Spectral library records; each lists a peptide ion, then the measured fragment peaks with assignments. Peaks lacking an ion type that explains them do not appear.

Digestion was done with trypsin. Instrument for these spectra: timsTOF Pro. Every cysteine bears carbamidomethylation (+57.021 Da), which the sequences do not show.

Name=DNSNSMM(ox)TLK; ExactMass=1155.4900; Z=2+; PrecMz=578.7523
               Mass  relative abundance               label
-----------------------------------------------------------
            300.083                 130              b3-NH3
            444.281                 293            y4-CH4SO
            508.279                 350                  y4
            639.318                 551                  y5
            662.354                 634            y6-CH4SO
            726.349                 999                  y6
            776.394                 177            y7-CH4SO
            840.387                 125                  y7
            863.423                 208            y8-CH4SO
            927.425                 193                  y8
            928.420                 197          y8 isotope
Conf.: high, 95%

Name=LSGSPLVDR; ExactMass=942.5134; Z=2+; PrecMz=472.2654
               Mass  relative abundance               label
-----------------------------------------------------------
            273.115                 104              y2-NH3
            290.143                  39                  y2
            442.234                  49                  b5
            502.297                  78                  y4
            555.309                  56                  b6
            582.322                  33              y5-NH3
            599.349                 481                  y5
            686.389                  91                  y6
            743.402                 522                  y7
            812.430                  76              y8-H2O
            830.434                 999                  y8
Conf.: very high, 99%

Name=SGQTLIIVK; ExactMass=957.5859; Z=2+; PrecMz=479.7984
               Mass  relative abundance               label
-----------------------------------------------------------
            359.264                 281                  y3
            398.765                 158           y7-H2O^2+
            469.238                 152              b5-H2O
            487.250                  81                  b5
            585.438                 148                  y5
            686.480                 999                  y6
            797.517                 117              y7-NH3
            814.544                  75                  y7
            871.546                 108                  y8
Conf.: very high, 99%

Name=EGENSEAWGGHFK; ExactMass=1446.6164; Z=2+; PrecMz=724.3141
               Mass  relative abundance               label
-----------------------------------------------------------
            331.122                 111        internal-ENS
            500.163                 184              b5-NH3
            500.733                  99           y9-H2O^2+
            517.190                 163                  b5
            545.281                 392                  y5
            731.360                 865                  y6
            802.397                 999                  y7
            931.439                 862                  y8
           1000.455                 106              y9-H2O
           1018.473                 292                  y9
Conf.: very high, 99%

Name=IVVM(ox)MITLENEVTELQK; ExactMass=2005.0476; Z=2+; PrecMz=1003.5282
               Mass  relative abundance               label
-----------------------------------------------------------
            388.254                  43                  y3
            459.259                  81                  b4
            517.301                  22                  y4
            590.302                  71                  b5
            618.345                  79                  y5
            639.389                  41            b6-CH4SO
            643.334                  15          y11-H2O^2+
            675.387                  37                  a6
            703.383                 154                  b6
            717.408                  61                  y6
            786.429                  71              b7-H2O
            804.440                  66                  b7
            839.399                  16          y14-NH3^2+
            847.916                  53              y14^2+
            899.505                  27              b8-H2O
            917.524                  18                  b8
            960.498                  28                  y8
            971.533                  16  precursor-CH4SO^2+
           1046.562                  41                  b9
           1089.539                 199                  y9
           1202.623                  46                 y10
           1303.682                 167                 y11
           1416.761                  13                 y12
           1793.905                 133                 y15
           2006.048                 999           precursor
Conf.: high, 90%
Also possible: IVVMM(ox)ITLENEVTELQK (very low, 5%)